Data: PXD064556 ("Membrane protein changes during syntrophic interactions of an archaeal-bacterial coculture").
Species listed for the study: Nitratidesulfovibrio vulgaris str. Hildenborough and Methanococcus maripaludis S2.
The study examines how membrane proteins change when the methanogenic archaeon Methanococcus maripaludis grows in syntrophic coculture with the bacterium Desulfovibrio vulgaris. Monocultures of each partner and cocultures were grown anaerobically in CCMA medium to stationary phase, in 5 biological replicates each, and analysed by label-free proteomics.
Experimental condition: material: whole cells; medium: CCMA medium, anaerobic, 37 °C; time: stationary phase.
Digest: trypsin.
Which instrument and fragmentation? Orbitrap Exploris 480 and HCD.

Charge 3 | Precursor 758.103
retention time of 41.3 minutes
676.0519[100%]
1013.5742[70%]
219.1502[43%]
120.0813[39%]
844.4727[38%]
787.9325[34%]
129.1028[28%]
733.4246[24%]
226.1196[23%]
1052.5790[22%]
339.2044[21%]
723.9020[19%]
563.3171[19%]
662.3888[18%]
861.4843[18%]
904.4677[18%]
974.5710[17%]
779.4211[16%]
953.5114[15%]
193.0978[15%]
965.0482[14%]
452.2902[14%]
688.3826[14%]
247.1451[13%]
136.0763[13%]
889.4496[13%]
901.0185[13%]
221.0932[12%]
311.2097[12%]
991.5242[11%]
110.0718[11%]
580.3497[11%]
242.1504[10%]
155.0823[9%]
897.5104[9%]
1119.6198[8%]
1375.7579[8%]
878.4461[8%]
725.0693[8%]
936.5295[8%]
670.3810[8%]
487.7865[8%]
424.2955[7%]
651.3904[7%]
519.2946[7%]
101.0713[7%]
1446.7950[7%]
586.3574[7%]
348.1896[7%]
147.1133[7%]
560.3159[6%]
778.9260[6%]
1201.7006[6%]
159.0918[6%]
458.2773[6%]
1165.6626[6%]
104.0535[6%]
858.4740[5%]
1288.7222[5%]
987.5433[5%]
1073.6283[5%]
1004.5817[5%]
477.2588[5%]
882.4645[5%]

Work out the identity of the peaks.
101.0713 immonium Q; 120.0813 immonium F; 129.1028 y1-H2O; 147.1133 y1; 155.0823 int. PG; 219.1502 a2; 226.1196 int. PGA; 242.1504 int. LQ; 247.1451 b2; 339.2044 int. PGAL; 348.1896 y3; 452.2902 int. PGALL; 458.2773 y4-H2O; 487.7865 y9++; 563.3171 y5; 580.3497 int. PGALLQ; 662.3888 y6; 676.0519 y21+++; 688.3826 y14++; 723.9020 y15++; 725.0693 y22+++; 733.4246 y7; 778.9260 y16-H2O++; 779.4211 y16-NH3++; 787.9325 y16++; 844.4727 y17++; 861.4843 y8; 901.0185 y18++; 936.5295 y19++; 965.0482 y20++; 974.5710 y9; 1013.5742 y21++; 1073.6283 y10; 1201.7006 y12; 1288.7222 y13; 1375.7579 y14; 1446.7950 y15

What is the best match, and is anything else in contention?
VFPGALLQASSGAVLQAVSKNSK - 90%